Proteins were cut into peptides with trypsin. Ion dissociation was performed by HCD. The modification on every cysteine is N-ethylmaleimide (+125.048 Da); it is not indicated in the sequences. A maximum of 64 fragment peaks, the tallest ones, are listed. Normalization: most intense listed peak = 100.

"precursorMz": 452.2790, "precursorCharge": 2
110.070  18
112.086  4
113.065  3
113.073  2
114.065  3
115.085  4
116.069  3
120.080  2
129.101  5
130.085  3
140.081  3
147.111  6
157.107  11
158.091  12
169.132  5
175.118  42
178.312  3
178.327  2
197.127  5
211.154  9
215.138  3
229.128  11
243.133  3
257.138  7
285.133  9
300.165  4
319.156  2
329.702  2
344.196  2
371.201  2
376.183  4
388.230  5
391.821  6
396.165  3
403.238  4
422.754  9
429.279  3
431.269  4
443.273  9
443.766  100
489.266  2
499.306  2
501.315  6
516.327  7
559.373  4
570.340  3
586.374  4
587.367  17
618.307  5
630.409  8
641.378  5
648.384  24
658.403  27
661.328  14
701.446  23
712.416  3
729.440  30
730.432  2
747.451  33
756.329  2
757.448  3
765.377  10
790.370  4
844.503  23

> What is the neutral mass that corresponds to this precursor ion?
By the relation M = (m/z − 1.00728) × 2, M is 902.543 Da.

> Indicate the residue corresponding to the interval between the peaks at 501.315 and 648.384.
The spacing of 147.069 matches phenylalanine (F), whose residue mass is 147.068.

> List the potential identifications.
1) RVFLAAAR, 0.99

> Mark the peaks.
112.09  imm(R-NH3)
120.08  imm(F)
157.11  y1-H2O
158.09  y1-NH3
175.12  y1
229.13  y2-NH3
300.17  y3-NH3
329.70  b6 2+
371.20  y4-NH3
388.23  y4
443.27  parent-H2O 2+
443.77  parent-NH3 2+
499.31  b4-NH3
501.32  y5
516.33  b4
559.37  a5
570.34  b5-NH3
587.37  b5
630.41  a6
641.38  b6-NH3
648.38  y6
658.40  b6
701.45  a7
712.42  b7-NH3
729.44  b7
730.43  y7-NH3
747.45  y7

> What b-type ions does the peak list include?
b4, b5, b6 and b7.